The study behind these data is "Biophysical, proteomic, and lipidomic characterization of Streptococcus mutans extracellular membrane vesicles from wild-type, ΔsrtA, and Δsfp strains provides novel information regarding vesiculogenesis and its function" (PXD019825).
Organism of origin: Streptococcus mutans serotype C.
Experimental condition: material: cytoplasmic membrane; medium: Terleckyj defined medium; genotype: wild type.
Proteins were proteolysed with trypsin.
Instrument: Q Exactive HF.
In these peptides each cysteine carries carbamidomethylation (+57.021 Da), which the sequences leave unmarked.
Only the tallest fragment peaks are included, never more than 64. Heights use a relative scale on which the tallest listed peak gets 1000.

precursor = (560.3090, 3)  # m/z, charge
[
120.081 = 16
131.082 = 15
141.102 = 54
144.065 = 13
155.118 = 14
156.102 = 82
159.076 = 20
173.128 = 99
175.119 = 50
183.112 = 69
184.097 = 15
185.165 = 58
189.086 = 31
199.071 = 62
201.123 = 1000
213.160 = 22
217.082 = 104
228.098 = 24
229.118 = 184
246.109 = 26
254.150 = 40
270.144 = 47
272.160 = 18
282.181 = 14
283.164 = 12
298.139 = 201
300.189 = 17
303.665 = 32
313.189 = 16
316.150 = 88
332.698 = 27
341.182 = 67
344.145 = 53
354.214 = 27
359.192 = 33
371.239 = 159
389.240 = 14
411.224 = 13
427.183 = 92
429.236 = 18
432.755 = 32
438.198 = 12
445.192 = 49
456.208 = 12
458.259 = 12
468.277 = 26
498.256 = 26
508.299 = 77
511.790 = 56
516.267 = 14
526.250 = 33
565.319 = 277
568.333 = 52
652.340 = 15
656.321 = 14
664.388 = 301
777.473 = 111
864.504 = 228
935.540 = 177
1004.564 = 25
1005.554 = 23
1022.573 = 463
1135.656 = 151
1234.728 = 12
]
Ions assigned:
175.119: y1
371.239: y3
508.299: y4
565.319: y5
283.164: y5++
664.388: y6
332.698: y6++
777.473: y7
389.240: y7++
864.504: y8
432.755: y8++
935.540: y9
468.277: y9++
1022.573: y10
511.790: y10++
1135.656: y11
568.333: y11++
1234.728: y12
229.118: b2
344.145: b3
445.192: b4
354.214: y3-NH3
1004.564: y10-H2O
1005.554: y10-NH3
427.183: b4-H2O
526.250: b5-H2O
201.123: a2
316.150: a3
131.082: int. SA-CO
159.076: int. SA
185.165: int. VI-CO
189.086: int. DT-CO
199.071: int. DT-H2O
213.160: int. VI
217.082: int. DT
228.098: int. SAS-H2O
246.109: int. SAS
254.150: int. ISA-H2O
272.160: int. ISA
359.192: int. ISAS
429.236: int. IDTV
First choice: DIDTVISASIVGHPVR, 99%
Mods: none
Molecular formula: C73H123N21O24
Precursor mass error: +0.1 ppm
Intensity explained: 83%
Bonds covered: 13 of 15
Organism: Streptococcus mutans
Observed mass: 1677.905 Da
Order not fixed by the main ion series: D1-I2, P14-V15